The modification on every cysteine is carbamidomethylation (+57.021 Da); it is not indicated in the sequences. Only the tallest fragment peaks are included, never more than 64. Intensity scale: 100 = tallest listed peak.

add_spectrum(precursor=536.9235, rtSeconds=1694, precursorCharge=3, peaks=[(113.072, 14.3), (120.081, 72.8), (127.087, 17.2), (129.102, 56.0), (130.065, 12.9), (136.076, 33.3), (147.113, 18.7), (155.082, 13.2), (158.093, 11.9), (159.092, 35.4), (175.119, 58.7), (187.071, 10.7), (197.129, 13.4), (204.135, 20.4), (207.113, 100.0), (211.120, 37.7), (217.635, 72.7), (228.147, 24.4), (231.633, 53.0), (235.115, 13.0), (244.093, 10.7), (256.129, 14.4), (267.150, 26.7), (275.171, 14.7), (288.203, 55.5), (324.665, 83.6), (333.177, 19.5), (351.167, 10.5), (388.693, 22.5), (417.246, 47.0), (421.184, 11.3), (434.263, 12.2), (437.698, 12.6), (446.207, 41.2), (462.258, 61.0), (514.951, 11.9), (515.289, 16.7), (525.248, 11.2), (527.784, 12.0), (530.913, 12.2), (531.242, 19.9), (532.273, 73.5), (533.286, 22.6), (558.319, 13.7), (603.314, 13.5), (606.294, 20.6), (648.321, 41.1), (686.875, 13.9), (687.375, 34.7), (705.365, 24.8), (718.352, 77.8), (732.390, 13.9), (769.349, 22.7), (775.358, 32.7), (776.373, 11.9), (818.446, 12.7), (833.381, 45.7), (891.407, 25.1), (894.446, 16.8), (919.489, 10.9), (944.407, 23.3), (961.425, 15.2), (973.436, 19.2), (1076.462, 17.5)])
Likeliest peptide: ARPHADQDWDELR
Confidence in the match: confident
Mods: none | Chemical formula: C68H101N23O23 | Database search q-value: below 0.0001 | Observed mass: 1607.749 Da | Residues the ladder does not order: A1-R2, P3-H4
Peaks accounted for:
y1+ 175.119
y2+ 288.203
y3+ 417.246
y4+ 532.273
y5+ 718.352
y6+ 833.381
y7+ 961.425
y8+ 1076.462
b2+ 228.147
b4+ 462.258
b4++ 231.633
b5++ 267.150
b6+ 648.321
b6++ 324.665
b7+ 776.373
b7++ 388.693
b8+ 891.407
b8++ 446.207
y1-NH3+ 158.093
y5-NH3++ 351.167
y7-NH3+ 944.407
b2-NH3+ 211.120
b5-H2O+ 515.289
b8-NH3++ 437.698
a4+ 434.263
precursor-H2O+++ 530.913
precursor-NH3+++ 531.242
int. AD 187.071
int. DQ 244.093
int. PHAD 421.184
imm. W 159.092

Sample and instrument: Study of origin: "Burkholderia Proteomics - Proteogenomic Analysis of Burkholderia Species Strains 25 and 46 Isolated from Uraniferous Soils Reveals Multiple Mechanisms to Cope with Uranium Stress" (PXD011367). Sample from Burkholderia sp. H5.7(2011). Conditions of this sample: strain: SRS-46; genome: SAMN08567954; material: cells; treatment: untreated (no uranium); dose: 0 µM uranium; time: 1 day; medium: 4 M medium with 0.04% yeast extract. Digestion enzyme: trypsin. Spectrometer: Q Exactive.